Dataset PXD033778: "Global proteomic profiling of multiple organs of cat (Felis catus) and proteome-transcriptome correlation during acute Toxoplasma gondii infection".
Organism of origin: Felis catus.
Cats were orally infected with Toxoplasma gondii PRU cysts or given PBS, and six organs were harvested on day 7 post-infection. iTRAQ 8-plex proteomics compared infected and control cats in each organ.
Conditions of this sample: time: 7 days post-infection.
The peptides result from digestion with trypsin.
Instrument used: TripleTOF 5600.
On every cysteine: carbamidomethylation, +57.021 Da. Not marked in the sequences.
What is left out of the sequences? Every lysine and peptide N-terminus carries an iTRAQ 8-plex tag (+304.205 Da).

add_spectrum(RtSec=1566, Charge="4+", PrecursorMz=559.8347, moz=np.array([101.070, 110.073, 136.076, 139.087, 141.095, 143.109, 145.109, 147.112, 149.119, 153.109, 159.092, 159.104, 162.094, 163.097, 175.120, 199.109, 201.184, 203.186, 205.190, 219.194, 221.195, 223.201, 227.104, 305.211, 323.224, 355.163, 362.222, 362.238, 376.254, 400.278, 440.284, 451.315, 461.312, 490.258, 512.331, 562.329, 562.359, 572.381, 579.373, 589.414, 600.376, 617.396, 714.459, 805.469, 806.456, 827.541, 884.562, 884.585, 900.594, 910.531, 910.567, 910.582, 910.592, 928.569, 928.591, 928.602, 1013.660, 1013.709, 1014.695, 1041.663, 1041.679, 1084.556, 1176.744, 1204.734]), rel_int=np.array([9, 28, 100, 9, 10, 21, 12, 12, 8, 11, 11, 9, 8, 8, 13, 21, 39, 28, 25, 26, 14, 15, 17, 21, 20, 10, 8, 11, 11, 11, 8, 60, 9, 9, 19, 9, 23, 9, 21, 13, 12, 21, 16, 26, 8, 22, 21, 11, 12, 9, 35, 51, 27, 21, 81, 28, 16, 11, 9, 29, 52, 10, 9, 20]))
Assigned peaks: imm Q = 101.07, imm Y = 136.08, internal PE-CO = 199.11, internal PE = 227.10, intact tag = 305.21, internal QPE = 355.16, y1 = 451.32, b1 = 461.31, b7-H2O 2+ = 512.33, y2-NH3 = 562.36, y2 = 579.37, a3 = 589.41, b3-NH3 = 600.38, b3 = 617.40, b4 = 714.46, y4 = 805.47, b5 = 827.54, a6 = 900.59, b6-H2O = 910.58, b6 = 928.59, b7 = 1041.68, a8 = 1176.74, b8 = 1204.73
Likeliest peptide: RGVPLTIYVQPEQK, probability 99%
Modified residues: only the fixed ones
Error: -4.6 ppm
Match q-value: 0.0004
Protein match: Aminopeptidase (ENPEP, A0ABI7YXB6)